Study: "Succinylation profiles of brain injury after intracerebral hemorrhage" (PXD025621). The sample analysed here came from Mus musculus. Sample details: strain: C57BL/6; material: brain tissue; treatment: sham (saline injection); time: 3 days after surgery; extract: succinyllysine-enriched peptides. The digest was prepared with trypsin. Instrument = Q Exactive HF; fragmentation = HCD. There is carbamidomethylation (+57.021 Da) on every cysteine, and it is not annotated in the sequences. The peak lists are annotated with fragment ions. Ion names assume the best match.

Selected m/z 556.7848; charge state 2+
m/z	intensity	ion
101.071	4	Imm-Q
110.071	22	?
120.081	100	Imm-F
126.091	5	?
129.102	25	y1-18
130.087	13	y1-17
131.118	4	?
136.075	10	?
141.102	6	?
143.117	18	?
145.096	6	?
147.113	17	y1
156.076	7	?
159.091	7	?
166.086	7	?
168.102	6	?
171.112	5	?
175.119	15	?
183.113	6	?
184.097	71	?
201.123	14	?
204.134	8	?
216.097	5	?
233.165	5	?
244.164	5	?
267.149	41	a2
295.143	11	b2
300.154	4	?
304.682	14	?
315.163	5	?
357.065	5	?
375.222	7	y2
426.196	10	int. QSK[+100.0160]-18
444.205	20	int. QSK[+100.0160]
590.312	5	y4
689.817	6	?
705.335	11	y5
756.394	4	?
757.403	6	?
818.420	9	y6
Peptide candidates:
  FFIDQSK[+100.0160]K 0.99
Mods: succinylation on K7 | Calculated mass: 1111.5550 Da | Precursor mass error: +0.1 ppm | Matched intensity: 50% | Backbone bonds with an ion: 5 of 7 | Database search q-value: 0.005 | Order not shown by the fragments: Q5-S6